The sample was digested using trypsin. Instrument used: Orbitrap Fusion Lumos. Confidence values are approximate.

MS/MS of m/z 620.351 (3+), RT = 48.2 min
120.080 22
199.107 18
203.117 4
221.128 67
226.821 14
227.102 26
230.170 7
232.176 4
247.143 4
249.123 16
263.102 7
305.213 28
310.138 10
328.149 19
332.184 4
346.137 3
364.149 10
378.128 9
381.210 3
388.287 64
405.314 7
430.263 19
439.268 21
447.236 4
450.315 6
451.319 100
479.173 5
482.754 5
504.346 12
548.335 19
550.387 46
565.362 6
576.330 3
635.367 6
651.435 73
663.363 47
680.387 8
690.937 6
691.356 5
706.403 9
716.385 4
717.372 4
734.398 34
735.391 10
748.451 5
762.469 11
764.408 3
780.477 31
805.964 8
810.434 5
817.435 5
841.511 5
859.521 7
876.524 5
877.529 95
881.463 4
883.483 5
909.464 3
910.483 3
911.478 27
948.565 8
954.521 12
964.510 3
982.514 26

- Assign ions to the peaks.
  451.319: y1 +K(+304.21) | 550.387: y2 +V | 651.435: y3 +T | 780.477: y4 +E | 877.529: y5 +P | 439.268: y5++ | 948.565: y6 +A | 690.937: y7++ +K(+304.21) | 748.451: y8++ +D | 805.964: y9++ +D | 249.123: b2 +TF | 364.149: b3 +D | 479.173: b4 +D | 911.478: b5 +K(+304.21) | 982.514: b6 +A | 762.469: y4-H2O | 859.521: y5-H2O | 430.263: y5-H2O++ | 346.137: b3-H2O | 447.236: b5-H2O++ | 964.510: b6-H2O | 482.754: b6-H2O++ | 221.128: a2 | 883.483: a5 | 954.521: a6 | 199.107: PE-CO internal | 227.102: PE internal | 263.102: FD internal | 310.138: PET-H2O internal | 328.149: PET internal | 378.128: FDD internal | 504.346: K(+304.21)A internal | 548.335: DK(+304.21) internal | 663.363: DDK(+304.21) internal | 734.398: DDK(+304.21)A internal | 810.434: FDDK(+304.21) internal | 120.080: immonium F | 305.213: tag ion

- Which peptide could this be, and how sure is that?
  TFDDK(+304.21)APETVK(+304.21)
Certainty: 99%

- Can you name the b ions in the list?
  b2, b3, b4, b5 and b6.